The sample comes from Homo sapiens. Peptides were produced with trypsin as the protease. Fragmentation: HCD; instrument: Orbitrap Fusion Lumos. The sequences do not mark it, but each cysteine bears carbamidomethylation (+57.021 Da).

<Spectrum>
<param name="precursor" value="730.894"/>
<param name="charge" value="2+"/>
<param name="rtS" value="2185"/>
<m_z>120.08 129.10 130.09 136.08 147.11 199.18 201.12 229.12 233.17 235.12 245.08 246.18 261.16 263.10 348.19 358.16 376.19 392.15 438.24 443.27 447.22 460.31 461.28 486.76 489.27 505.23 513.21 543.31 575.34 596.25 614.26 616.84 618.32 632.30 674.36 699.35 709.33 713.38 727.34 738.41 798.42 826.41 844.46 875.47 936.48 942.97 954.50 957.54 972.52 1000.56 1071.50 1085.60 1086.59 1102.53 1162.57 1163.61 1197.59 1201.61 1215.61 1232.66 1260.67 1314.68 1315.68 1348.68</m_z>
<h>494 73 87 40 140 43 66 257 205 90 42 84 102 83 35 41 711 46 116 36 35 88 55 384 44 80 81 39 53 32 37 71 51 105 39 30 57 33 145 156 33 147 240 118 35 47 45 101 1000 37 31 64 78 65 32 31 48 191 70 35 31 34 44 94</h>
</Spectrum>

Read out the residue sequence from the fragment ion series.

Precursor m/z = 730.894, charge = 2+, neutral mass = 1459.773 Da.

y ions, from the C-terminus, starting at water plus a proton (19.018):
y1 147.11: +128.09 = K
y2 246.18: +99.07 = V
y4 460.31: +214.13 = a gap (could be L/I + T, in either order)
y5 575.34: +115.03 = D
y6 738.41: +163.07 = Y
y7 875.47: +137.06 = H
y8 972.52: +97.05 = P
y9 1085.60: +113.08 = L/I
y10 1232.66: +147.06 = F
From the final y ion to the full peptide (MH+): 228.12 = a gap (could be D + L/I, or E + V, in either order)

b series read N-terminus first; origin at a proton (1.007):
b2 229.12: +228.11 = a gap (could be D + L/I, or E + V, or M + P, in either order)
b3 376.19: +147.07 = F
b4 489.27: +113.08 = L/I
b? 1102.53: +613.26 = a gap, not read here
b? 1215.61: +113.08 = L/I
b? 1314.68: +99.07 = V
What remains between the final b ion and the whole peptide (MH+, less water)? 128.09 = K

Between the cleavages of b 1102.53 and y 460.31, by the precursor mass: 101.05 = T

These singly charged ions give only part of the sequence: [228.11]FLPHYDTLVK. L = Leu or Ile.

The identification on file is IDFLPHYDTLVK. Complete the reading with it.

- ID: calculated 228.111, observed 228.11
Its calculated mass is 1459.771 Da, and the precursor gives 1459.773.

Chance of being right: 0.99
Assigned peaks:
972.52	y8
376.19	b3
120.08	imm(F)
486.76	y8++
229.12	b2
233.17	int. FL-CO
738.41	y6
727.34	int. PHYDTL
147.11	y1
875.47	y7
438.24	y7++
261.16	int. FL
235.12	int. PH
460.31	y4
130.09	y1-NH3
246.18	y2
263.10	int. DF
513.21	int. PHYD
129.10	y1-H2O
616.84	y10++
1215.61	b10
201.12	a2
1102.53	b9
1085.60	y9
461.28	a4
575.34	y5
1197.59	b10-H2O
954.50	y8-H2O
1315.68	b11 13C
489.27	b4
136.08	imm(Y)
674.36	y11++
543.31	y9++
614.26	int. PHYDT
1232.66	y10
348.19	a3
1314.68	b11